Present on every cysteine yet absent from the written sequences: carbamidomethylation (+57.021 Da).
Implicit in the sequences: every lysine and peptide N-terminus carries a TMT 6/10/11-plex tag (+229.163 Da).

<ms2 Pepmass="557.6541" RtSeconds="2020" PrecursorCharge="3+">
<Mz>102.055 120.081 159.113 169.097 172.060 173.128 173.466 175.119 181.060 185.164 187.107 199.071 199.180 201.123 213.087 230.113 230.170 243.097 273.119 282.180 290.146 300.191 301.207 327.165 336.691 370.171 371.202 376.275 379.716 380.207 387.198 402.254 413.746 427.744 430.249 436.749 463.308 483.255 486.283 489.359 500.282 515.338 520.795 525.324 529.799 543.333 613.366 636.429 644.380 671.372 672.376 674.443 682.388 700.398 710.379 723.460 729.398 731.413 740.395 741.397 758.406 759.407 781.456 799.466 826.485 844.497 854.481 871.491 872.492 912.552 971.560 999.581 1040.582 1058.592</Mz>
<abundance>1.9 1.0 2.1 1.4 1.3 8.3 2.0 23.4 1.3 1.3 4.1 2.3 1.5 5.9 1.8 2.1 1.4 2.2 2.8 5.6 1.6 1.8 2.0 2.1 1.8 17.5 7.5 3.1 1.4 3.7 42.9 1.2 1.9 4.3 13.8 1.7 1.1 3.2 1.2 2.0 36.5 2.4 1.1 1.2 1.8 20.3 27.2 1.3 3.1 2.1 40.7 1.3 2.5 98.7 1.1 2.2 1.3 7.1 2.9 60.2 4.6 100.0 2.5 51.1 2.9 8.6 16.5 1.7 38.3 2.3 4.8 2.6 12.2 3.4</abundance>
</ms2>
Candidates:
* AELESIVSLLPDR [99%]
Calculated mass: 1669.9453 Da; Share of listed intensity explained: 91%; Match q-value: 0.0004; Taxon: Chaetomium thermophilum; Residues whose order the peaks leave open: none
Peak assignments:
175.119,y1
290.146,y2
387.198,y3
500.282,y4
613.366,y5
700.398,y6
799.466,y7
912.552,y8
999.581,y9
301.207,b1
430.249,b2
543.333,b3
672.376,b4
759.407,b5
872.492,b6
971.560,b7
1058.592,b8
273.119,y2-NH3
370.171,y3-NH3
483.255,y4-NH3
682.388,y6-H2O
781.456,y7-H2O
525.324,b3-H2O
741.397,b5-H2O
854.481,b6-H2O
1040.582,b8-H2O
402.254,a2
515.338,a3
644.380,a4
731.413,a5
844.497,a6
159.113,int VS-CO
169.097,int VS-H2O
173.128,int SI-CO
187.107,int VS
201.123,int SI
213.087,int PD
282.180,int SIV-H2O
300.191,int SIV
102.055,immonium E
230.170,cleaved tag

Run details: The sample comes from Thermochaetoides thermophila. The sample: strain: CGMCC 3.17990; material: mycelium; medium: CCM medium; time: 3 days growth; temperature: 30, 50 and 55 °C mixed in one TMT set; fraction: 2. Proteins were digested with trypsin. MS instrument: Q Exactive Plus | fragmentation: HCD.